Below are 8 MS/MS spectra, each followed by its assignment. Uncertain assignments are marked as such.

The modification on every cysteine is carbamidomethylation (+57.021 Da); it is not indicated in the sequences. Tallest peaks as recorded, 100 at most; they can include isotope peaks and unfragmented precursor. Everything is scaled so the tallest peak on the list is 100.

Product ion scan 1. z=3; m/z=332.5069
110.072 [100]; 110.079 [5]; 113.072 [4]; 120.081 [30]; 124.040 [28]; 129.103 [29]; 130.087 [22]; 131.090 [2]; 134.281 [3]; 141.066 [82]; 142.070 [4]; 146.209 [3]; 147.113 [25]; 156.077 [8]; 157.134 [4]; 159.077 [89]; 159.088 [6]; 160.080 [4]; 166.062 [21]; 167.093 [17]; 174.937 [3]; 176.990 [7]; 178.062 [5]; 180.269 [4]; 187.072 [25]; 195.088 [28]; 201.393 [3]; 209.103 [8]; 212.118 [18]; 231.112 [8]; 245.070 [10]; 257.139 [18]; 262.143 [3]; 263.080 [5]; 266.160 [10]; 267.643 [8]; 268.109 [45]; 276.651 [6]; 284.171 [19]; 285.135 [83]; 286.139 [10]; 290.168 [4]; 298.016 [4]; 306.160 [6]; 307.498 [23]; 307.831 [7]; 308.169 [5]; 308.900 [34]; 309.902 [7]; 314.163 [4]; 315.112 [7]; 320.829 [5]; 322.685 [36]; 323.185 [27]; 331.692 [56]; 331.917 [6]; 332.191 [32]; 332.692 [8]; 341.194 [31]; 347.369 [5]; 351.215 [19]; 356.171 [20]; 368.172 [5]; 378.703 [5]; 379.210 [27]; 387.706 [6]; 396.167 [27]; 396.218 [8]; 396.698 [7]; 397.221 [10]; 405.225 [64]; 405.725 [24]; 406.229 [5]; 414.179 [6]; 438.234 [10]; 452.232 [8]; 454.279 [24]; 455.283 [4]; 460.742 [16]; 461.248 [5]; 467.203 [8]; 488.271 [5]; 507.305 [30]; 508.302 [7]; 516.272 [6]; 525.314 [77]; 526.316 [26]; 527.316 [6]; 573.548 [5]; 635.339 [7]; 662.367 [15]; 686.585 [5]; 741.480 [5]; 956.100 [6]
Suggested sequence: GEFHALGHK
Est. probability: 99%
Other candidates: -
Molecular formula: C45H66N14O12; Species: Homo sapiens
Peak identities: Imm-H (110.07), Imm-F (120.08), y1-H2O (129.10), y1-NH3 (130.09), y1-NH3 isotope (131.09), y1 (147.11), a2 (159.08), a2 isotope (160.08), b2 (187.07), y2-H2O (266.16), y2 (284.17), y3-H2O (323.19), y3 (341.19), int(FHA) (356.17), int(HALG) (379.21), int(EFH-H2O) (396.17), y7^2+ (405.23), y7^2+ isotope (405.73), y7^2+ 2nd isotope (406.23), int(EFH) (414.18), y4 (454.28), y4 isotope (455.28), y8-H2O^2+ (460.74), y8-H2O^2+ isotope (461.25), y5 (525.31), y5 isotope (526.32), y5 2nd isotope (527.32), y6 (662.37)

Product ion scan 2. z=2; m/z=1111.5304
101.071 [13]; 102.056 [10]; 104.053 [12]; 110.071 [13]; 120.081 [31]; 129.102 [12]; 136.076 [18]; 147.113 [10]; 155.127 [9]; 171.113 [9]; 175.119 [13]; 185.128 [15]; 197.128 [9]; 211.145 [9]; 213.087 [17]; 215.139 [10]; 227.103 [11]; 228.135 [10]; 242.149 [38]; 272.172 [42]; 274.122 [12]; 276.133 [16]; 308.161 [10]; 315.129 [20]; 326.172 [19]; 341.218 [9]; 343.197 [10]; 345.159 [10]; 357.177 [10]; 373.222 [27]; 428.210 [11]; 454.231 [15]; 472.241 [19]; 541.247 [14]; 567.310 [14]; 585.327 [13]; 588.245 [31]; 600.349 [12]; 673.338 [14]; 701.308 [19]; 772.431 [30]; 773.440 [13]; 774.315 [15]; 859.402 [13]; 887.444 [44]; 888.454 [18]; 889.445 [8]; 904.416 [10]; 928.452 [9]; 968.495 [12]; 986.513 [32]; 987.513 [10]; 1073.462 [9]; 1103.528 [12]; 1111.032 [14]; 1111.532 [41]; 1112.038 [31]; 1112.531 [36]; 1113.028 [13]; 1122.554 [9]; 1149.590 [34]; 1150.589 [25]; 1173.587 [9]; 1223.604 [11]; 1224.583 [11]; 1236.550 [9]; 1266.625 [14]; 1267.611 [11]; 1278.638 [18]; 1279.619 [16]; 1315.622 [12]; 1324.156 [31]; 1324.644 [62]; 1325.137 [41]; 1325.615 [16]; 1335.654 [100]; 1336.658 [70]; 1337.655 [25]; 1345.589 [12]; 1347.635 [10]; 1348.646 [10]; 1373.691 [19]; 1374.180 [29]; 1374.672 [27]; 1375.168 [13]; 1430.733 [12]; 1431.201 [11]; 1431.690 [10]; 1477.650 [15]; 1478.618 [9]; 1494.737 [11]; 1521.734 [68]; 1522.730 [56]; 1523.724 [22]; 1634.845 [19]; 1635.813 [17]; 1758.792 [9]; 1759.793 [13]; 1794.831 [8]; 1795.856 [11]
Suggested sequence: IGGEACLWGEYVDATNLTPR
Est. probability: 99%
Other candidates: -
Molecular formula: C97H148N26O32S; Species: Homo sapiens
Peak identities: Imm-E (102.06), Imm-Y (136.08), b2 (171.11), y1 (175.12), b3 (228.14), y2 (272.17), int(GGEA) (315.13), int(ACL) (345.16), b4 (357.18), y3 (373.22), b5 (428.21), b6 (588.25), y5 (600.35), y7 (772.43), y7 isotope (773.44), y8 (887.44), y8 isotope (888.45), y9 (986.51), y9 isotope (987.51), b10 (1073.46), precursor^2+ (1111.53), precursor^2+ isotope (1112.04), precursor^2+ 2nd isotope (1112.53), precursor^2+ 3rd isotope (1113.03), y10 (1149.59), y10 isotope (1150.59), b11 (1236.55), y11 (1278.64), y12 (1335.65), y12 isotope (1336.66), y12 2nd isotope (1337.66), y13 (1521.73), y13 isotope (1522.73), y13 2nd isotope (1523.72), y14 (1634.85), y15 (1794.83)

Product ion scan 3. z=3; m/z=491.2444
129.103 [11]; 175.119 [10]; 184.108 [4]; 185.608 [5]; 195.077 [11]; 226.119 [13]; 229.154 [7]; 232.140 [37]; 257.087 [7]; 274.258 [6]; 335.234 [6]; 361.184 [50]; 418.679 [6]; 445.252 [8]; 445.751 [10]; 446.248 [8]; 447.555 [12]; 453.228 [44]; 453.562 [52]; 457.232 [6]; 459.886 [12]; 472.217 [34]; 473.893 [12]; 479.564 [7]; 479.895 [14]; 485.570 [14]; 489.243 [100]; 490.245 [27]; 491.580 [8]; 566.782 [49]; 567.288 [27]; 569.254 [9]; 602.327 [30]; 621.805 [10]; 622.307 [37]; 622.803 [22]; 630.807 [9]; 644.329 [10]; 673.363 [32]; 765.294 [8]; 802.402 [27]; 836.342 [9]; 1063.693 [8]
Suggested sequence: NPQSDKEALQEGR
Est. probability: 99%
Other candidates: -
Molecular formula: C59H98N20O24; Species: Homo sapiens
Peak identities: y1 (175.12), a2 (184.11), b2-NH3 (195.08), int(PQ) (226.12), y2 (232.14), y3 (361.18), y12^3+ (453.23), y12^3+ isotope (453.56), y4-NH3 (472.22), precursor-NH3^3+ (485.57), y4 (489.24), y4 isotope (490.25), y10^2+ (566.78), y10^2+ isotope (567.29), y5 (602.33), y11-H2O^2+ (621.81), y11^2+ (630.81), y6 (673.36), y7 (802.40)

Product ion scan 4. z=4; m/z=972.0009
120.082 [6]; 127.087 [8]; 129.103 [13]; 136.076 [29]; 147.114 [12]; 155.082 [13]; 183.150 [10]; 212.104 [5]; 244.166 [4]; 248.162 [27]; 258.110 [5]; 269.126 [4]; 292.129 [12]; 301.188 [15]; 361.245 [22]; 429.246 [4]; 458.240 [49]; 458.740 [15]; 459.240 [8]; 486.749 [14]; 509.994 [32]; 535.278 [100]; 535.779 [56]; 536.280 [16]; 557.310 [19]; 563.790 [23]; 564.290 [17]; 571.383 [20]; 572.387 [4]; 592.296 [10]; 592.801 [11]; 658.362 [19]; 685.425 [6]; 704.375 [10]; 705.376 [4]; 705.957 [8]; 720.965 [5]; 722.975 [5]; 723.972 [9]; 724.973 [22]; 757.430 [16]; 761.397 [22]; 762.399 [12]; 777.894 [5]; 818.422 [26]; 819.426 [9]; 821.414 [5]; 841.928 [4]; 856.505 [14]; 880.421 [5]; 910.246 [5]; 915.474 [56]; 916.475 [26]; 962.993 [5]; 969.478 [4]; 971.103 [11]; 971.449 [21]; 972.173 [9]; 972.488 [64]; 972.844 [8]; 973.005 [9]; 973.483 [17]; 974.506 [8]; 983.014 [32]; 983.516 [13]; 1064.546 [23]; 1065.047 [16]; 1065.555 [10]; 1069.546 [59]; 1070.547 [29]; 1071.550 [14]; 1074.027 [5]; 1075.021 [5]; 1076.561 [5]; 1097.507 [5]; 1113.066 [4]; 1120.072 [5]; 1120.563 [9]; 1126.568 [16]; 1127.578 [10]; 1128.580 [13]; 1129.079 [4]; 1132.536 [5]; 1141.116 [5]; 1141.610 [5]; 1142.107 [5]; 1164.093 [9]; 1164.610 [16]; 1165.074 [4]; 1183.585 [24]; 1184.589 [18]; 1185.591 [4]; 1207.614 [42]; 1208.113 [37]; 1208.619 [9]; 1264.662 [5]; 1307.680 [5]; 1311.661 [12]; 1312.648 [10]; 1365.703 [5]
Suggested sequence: [Acetyl]-DGNKRASAKVSDSISAQYPVVDHEFDAVVVGAGGAGLR
Est. probability: 90%
Other candidates: -
Molecular formula: C167H266N50O57; Species: Homo sapiens
Peak identities: Imm-F (120.08), Imm-Y (136.08), y8 (658.36), y9 (757.43), y16^2+ (777.89), y10 (856.51), y20-NH3^2+ (974.51), y20^2+ (983.01), y20^2+ isotope (983.52), y21^2+ (1064.55), y21^2+ isotope (1065.05), y21^2+ 2nd isotope (1065.56), y22-NH3^2+ (1120.07), y22^2+ (1128.58), y22^2+ isotope (1129.08), y23^2+ (1164.09), y24^2+ (1207.61), y24^2+ isotope (1208.11), y24^2+ 2nd isotope (1208.62), y26^2+ (1307.68)

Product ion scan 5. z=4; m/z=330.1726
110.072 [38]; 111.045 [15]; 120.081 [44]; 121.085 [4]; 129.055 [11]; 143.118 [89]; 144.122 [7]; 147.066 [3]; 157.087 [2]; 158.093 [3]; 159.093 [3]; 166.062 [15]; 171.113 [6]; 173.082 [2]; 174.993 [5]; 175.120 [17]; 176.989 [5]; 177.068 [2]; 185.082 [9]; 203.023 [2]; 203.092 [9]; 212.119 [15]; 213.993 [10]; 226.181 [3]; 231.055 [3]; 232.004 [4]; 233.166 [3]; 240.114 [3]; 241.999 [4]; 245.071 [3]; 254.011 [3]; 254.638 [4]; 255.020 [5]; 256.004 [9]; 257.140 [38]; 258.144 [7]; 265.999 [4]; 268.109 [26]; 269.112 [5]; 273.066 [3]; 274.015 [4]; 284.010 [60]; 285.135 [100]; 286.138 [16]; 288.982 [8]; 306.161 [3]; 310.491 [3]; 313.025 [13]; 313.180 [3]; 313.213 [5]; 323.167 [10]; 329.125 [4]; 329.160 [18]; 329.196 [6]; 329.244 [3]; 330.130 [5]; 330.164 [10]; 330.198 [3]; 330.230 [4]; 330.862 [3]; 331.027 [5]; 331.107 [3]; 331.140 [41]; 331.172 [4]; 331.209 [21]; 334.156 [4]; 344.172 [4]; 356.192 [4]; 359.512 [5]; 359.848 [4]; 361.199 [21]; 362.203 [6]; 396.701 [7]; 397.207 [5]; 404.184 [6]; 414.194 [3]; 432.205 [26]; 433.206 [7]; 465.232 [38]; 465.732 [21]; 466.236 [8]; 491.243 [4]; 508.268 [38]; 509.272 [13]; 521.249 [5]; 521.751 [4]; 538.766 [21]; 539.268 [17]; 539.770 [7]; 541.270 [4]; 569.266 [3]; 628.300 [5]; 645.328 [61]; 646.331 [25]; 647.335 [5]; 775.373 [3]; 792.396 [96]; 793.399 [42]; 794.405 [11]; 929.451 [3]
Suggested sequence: AGIFHFHFWR
Est. probability: 99%
Other candidates: -
Molecular formula: C67H84N18O11; Species: Homo sapiens
Peak identities: Imm-H (110.07), Imm-F (120.08), Imm-F isotope (121.09), int(GI-CO) (143.12), int(GI-CO) isotope (144.12), y1-NH3 (158.09), Imm-W (159.09), int(GI) (171.11), y1 (175.12), y3^2+ (254.64), int(FH-CO) (257.14), int(FH-CO) isotope (258.14), int(FH) (285.14), int(FH) isotope (286.14), int(FW-CO) (306.16), y6^3+ (310.49), y4^2+ (323.17), int(FW) (334.16), y2-NH3 (344.17), y7^3+ (359.51), y7^3+ isotope (359.85), y2 (361.20), y2 isotope (362.20), y5^2+ (396.70), int(FHF) (432.21), int(FHF) isotope (433.21), y6^2+ (465.23), y6^2+ isotope (465.73), y6^2+ 2nd isotope (466.24), y3-NH3 (491.24), y3 (508.27), y3 isotope (509.27), y7^2+ (538.77), y7^2+ isotope (539.27), y7^2+ 2nd isotope (539.77), int(FHFH) (569.27), y4-NH3 (628.30), y4 (645.33), y4 isotope (646.33), y4 2nd isotope (647.34), y5-NH3 (775.37), y5 (792.40), y5 isotope (793.40), y5 2nd isotope (794.41), y6 (929.45)

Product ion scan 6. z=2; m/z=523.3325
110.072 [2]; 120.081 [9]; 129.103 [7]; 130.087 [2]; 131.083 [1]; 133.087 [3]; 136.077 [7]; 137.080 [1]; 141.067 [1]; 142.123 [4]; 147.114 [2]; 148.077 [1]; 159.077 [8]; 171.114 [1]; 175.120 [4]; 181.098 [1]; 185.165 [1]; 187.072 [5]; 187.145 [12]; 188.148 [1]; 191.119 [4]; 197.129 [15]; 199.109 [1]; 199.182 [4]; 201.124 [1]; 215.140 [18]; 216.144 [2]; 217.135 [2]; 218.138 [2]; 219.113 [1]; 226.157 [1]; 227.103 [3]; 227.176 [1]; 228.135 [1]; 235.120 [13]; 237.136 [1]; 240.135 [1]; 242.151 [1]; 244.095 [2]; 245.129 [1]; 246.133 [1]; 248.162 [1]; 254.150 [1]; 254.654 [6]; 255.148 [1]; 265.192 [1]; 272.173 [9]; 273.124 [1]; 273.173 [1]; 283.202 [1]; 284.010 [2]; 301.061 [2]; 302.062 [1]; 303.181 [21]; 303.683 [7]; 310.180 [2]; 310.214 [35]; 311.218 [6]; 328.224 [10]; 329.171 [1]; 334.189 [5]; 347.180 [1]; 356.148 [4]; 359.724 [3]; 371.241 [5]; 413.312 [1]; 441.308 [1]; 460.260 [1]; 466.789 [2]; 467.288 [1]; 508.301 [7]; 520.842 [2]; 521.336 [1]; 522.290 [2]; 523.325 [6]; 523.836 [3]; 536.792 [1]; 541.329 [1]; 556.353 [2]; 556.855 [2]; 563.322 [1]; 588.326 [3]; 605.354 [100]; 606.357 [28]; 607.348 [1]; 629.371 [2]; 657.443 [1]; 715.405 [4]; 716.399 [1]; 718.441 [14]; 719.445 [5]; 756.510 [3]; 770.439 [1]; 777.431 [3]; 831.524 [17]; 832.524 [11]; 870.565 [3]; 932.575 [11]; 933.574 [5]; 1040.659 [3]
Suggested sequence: ITLLPHVPR
Est. probability: 99%
Other candidates: -
Molecular formula: C49H84N14O11; Species: Homo sapiens
Peak identities: Imm-H (110.07), y1 (175.12), a2 (187.15), a2 isotope (188.15), b2-H2O (197.13), int(LL-CO) (199.18), b2 (215.14), b2 isotope (216.14), int(LL) (227.18), int(PH) (235.12), int(HV) (237.14), y4^2+ (254.65), y2-NH3 (255.15), y2 (272.17), y5^2+ (303.18), y5^2+ isotope (303.68), b3-H2O (310.21), b3-H2O isotope (311.22), b3 (328.22), int(PHV) (334.19), y6^2+ (359.72), y3 (371.24), a4 (413.31), b4 (441.31), y8^2+ (466.79), y8^2+ isotope (467.29), y4 (508.30), y5-NH3 (588.33), y5 (605.35), y5 isotope (606.36), y6 (718.44), y6 isotope (719.45), y7 (831.52), y7 isotope (832.52), y8 (932.58), y8 isotope (933.57)

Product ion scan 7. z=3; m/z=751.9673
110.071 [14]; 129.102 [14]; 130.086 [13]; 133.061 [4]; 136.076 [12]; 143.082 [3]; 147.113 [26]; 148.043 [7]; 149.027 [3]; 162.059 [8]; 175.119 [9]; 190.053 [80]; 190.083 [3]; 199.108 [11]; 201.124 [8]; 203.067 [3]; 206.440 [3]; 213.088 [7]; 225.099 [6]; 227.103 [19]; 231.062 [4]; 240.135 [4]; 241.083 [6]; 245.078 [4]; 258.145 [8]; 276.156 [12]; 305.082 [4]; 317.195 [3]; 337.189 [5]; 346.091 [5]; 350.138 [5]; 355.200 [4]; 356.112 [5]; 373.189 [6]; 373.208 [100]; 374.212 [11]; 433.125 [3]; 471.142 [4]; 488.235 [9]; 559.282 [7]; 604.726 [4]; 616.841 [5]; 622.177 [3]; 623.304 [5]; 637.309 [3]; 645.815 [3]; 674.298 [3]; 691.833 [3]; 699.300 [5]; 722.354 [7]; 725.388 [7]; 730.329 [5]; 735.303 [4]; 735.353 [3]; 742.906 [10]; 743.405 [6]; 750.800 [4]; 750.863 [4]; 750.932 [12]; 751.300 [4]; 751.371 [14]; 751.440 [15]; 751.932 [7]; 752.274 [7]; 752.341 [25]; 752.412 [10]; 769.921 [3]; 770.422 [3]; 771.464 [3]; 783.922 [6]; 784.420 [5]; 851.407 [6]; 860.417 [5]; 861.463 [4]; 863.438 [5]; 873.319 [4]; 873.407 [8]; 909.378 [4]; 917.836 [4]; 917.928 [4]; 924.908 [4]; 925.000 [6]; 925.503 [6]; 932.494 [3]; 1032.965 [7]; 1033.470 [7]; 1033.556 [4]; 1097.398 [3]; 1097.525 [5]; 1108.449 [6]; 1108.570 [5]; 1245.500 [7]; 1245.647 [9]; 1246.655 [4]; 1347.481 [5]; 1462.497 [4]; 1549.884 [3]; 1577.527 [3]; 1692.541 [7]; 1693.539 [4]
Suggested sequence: [Acetyl]-M[Oxidation]DDDSYSHHSGLEYADPEK
Est. probability: 99%
Other candidates: -
Molecular formula: C94H132N24O39S; Species: Homo sapiens
Peak identities: Imm-H (110.07), y1-H2O (129.10), y1-NH3 (130.09), Imm-Y (136.08), y1 (147.11), a1 (162.06), b1 (190.05), int(PE-CO) (199.11), int(DS) (203.07), int(DP) (213.09), int(SH) (225.10), int(PE) (227.10), int(DD) (231.06), b2-CH4SO (241.08), y2-H2O (258.15), y2 (276.16), b2 (305.08), int(DDD) (346.09), int(YAD) (350.14), y3-H2O (355.20), b3-CH4SO (356.11), y3 (373.21), y3 isotope (374.21), int(DDDS) (433.13), y4 (488.24), y5 (559.28), b5 (622.18), y12^2+ (691.83), y16-NH3^2+ (909.38)

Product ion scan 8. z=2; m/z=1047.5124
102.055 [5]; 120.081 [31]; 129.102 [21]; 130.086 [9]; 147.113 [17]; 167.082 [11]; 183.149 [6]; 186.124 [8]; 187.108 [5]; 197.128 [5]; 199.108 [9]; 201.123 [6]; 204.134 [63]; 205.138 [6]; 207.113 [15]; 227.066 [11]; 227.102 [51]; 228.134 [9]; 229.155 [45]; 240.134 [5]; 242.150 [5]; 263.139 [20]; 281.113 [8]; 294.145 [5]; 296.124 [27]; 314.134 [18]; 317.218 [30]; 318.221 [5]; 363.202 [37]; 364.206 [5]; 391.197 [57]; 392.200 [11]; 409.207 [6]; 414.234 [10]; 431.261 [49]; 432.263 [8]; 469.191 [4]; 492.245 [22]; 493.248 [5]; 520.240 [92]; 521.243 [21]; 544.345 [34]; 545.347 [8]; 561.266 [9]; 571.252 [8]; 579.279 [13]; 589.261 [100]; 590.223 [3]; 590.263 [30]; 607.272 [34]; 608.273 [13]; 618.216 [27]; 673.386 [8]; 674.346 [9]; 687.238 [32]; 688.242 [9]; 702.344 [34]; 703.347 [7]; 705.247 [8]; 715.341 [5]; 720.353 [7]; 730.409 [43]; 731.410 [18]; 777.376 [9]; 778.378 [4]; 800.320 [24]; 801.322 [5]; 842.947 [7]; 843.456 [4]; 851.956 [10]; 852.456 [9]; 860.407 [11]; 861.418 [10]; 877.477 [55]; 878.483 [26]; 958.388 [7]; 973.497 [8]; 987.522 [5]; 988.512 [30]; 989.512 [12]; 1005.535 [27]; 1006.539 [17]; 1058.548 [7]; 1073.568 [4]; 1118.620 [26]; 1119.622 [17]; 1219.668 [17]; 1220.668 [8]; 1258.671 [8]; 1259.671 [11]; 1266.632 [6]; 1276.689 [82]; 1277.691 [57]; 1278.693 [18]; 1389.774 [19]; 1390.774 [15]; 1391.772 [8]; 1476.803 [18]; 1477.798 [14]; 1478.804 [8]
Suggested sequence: [Acetyl]-FGKKDSLGTREILSEENE
Est. probability: 60%
Other candidates: -
Peak identities: Imm-E (102.06), Imm-F (120.08), y15^2+ (860.41)

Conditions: Sample: Homo sapiens. Precursors were fragmented using HCD.